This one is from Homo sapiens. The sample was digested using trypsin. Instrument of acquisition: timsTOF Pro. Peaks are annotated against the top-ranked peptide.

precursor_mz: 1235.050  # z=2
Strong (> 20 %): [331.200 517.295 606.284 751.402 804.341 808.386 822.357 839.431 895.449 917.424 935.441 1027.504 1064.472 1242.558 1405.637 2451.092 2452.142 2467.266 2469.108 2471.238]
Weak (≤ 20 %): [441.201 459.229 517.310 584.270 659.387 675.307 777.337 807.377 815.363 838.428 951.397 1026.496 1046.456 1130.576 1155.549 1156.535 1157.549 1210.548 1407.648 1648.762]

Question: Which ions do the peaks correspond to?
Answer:
331.200	y3
517.295	y5
751.402	y7
838.428	y8
895.449	y9
1026.496	y10
1155.549	y11
1242.558	y12
1405.637	y13
606.284	b5
822.357	b7
935.441	b8
1064.472	b9
815.363	y15-H2O²⁺
441.201	b4-H2O
675.307	b6-H2O
804.341	b7-H2O
917.424	b8-H2O
1046.456	b9-H2O
2469.108	prec

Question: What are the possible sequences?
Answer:
  DLTEFSELEYSEMGSSFSVSPK, 0.99

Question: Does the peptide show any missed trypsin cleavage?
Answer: No, none.

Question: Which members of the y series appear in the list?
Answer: y3, y5, y7, y8, y9, y10, y11, y12 and y13.